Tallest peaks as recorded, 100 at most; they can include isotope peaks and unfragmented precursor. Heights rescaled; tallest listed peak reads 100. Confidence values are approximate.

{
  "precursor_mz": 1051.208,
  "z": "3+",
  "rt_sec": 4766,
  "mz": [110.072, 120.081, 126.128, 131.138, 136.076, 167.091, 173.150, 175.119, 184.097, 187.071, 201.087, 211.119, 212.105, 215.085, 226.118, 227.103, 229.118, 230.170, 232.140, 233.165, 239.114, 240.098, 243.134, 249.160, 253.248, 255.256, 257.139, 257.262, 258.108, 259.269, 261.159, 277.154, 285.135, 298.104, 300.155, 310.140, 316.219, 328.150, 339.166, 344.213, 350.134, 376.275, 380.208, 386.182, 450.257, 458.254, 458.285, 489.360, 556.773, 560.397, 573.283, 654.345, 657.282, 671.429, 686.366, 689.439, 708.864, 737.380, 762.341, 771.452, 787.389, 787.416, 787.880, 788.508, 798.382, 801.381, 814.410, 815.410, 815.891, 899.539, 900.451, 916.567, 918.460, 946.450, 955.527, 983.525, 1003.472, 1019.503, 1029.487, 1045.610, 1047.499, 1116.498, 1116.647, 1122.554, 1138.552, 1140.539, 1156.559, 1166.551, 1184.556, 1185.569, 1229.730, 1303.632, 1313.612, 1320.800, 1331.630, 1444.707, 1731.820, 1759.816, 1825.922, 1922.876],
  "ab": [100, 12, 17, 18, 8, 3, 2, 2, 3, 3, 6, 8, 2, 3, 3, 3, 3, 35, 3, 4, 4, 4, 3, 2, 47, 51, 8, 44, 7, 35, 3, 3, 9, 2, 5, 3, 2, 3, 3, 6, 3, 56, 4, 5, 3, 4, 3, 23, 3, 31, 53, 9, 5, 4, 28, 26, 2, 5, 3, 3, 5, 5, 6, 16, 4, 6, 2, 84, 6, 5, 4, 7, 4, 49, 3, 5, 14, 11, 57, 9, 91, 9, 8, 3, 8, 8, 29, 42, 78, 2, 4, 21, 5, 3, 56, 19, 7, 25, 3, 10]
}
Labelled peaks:
376.275,y1 +K(tmt)
489.360,y2 +I
560.397,y3 +A
689.439,y4 +E
788.508,y5 +V
916.567,y6 +Q
1045.610,y7 +E
1116.647,y8 +A
1229.730,y9 +L
344.213,b1 +(tmt)-N
458.254,b2 +N
573.283,b3 +D
686.366,b4 +L
815.410,b5 +E
946.450,b6 +M
1047.499,b7 +T
1184.556,b8 +H
1331.630,b9 +F
1444.707,b10 +I
815.891,b12++ +EG
1759.816,b13 +E
1922.876,b14 +Y
671.429,y4-H2O
899.539,y6-NH3
798.382,b5-NH3
1029.487,b7-H2O
1166.551,b8-H2O
1313.612,b9-H2O
316.219,a1
787.416,a5
918.460,a6
1019.503,a7
1156.559,a8
1303.632,a9
1731.820,a13
187.071,internal EG
201.087,internal AE
211.119,internal TH-CO
229.118,internal DL
233.165,internal FI-CO
239.114,internal TH
240.098,internal EQ-H2O
243.134,internal LE
249.160,internal YL-CO
257.139,internal HF-CO
258.108,internal EQ
261.159,internal FI
277.154,internal YL
285.135,internal HF
300.155,internal IEG
350.134,internal GEY
386.182,internal THF
110.072,immonium H
120.081,immonium F
136.076,immonium Y
230.170,tag ion
126.128,tag reporter
131.138,tag reporter
1185.569,b8 isotope
Peptide matches: {"(tmt)-NNDLEMTHFIEGEYLAEQVEAIK(tmt)": "99%"}
PTMs: a TMT 6/10/11-plex tag on the N-terminus and a TMT 6/10/11-plex tag on K23
Chemical formula: C134[13C]8H221N31[15N]2O45S
Share of listed intensity explained: 78%
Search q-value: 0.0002

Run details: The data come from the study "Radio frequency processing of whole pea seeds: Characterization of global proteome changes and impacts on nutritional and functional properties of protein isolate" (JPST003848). Species of origin: Lathyrus oleraceus subsp. oleraceus. Experimental condition: material: seed protein isolate. Protease for the digest: trypsin. Spectrometer: Q Exactive.